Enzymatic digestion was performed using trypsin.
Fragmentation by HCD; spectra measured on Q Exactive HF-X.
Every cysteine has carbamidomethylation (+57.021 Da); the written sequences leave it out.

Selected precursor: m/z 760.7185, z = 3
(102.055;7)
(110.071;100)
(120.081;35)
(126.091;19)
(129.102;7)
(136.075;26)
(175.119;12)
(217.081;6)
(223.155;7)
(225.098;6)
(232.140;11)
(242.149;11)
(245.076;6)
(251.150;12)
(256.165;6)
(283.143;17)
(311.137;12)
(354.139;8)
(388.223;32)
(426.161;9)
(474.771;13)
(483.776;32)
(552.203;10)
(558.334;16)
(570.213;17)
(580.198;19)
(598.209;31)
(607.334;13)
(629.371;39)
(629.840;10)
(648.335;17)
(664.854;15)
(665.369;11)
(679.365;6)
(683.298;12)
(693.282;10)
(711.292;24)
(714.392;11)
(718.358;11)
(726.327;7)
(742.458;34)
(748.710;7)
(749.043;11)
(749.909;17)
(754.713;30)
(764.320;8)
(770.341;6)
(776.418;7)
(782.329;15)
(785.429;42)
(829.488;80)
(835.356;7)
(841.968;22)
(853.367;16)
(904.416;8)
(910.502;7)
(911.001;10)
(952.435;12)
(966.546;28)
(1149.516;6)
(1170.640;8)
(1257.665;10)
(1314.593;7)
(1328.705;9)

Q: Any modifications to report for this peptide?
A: Yes, the peptide carries acetylation on K18.

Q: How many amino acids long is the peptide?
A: Number of residues: 22.

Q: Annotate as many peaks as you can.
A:
y1: 175.12
y2: 232.14
y5: 558.33
y6: 629.37
y7: 742.46
y8: 829.49
y9: 966.55
y9^2+: 483.78
y11: 1170.64
y12: 1257.67
y13: 1328.71
y13^2+: 664.85
y14^2+: 714.39
y15^2+: 749.91
y16^2+: 785.43
y17^2+: 841.97
y18^2+: 910.50
b2: 245.08
b5: 598.21
b6: 711.29
b7: 782.33
b8: 853.37
b9: 952.44
b13: 1314.59
b14^2+: 726.33
y9-18^2+: 474.77
y16-18^2+: 776.42
b5-18: 580.20
b6-18: 693.28
b7-18: 764.32
b8-18: 835.36
b12-18: 1149.52
a1: 102.06
a2: 217.08
a5: 570.21
a6: 683.30
p-18^3+: 754.71
internal-HL-28: 223.16
internal-HS: 225.10
internal-AK(ac): 242.15
internal-HL: 251.15
internal-LAA: 256.17
internal-SEH: 354.14
Imm-H: 110.07
Imm-F: 120.08
Imm-K(ac)-17: 126.09
y18^2+ isotope: 911.00

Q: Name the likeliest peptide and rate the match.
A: EDSEHLAAVASGFHSLAK(ac)GVGR, 99%